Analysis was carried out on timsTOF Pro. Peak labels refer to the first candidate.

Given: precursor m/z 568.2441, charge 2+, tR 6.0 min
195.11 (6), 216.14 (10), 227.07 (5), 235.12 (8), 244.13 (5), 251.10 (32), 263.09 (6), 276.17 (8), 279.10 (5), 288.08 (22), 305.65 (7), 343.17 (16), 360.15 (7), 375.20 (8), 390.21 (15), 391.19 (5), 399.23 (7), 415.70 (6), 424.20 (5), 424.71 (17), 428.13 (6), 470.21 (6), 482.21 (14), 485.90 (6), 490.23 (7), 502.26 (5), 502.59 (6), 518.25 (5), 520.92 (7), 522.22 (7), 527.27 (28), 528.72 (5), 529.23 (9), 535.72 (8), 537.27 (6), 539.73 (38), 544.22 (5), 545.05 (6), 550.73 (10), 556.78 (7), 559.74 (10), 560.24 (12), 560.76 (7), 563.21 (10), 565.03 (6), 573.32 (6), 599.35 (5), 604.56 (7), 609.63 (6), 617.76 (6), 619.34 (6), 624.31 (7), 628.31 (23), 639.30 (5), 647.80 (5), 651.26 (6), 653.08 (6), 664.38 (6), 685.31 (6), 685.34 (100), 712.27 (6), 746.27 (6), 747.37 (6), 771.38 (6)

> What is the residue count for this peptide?
10 residues.

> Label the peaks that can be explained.
* 276.17 = y2 +TR
* 390.21 = y3 +N
* 527.27 = y4 +H
* 628.31 = y5 +T
* 685.34 = y6 +G
* 343.17 = y6^2+
* 424.71 = y7^2+ +Y
* 482.21 = y8^2+ +D
* 539.73 = y9^2+ +D
* 288.08 = b3 +GDD
* 746.27 = b7
* 305.65 = y5-18^2+
* 415.70 = y7-18^2+

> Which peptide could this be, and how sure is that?
- GDDYGTHNTR (almost certain)

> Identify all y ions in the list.
y2, y3, y4, y5, y6, y7, y8 and y9.

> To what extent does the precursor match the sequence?
The deviation from the calculated m/z of 568.2418 is +4.1 ppm.

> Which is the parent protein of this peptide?
Dehydrin DHN3 (DHN, A0A1S2Z0P8, Cicer arietinum), residues 83 to 92.

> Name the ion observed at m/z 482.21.
Assignment for m/z 482.21: y8^2+, i.e. the last 8 residues (DYGTHNTR), charge 2+.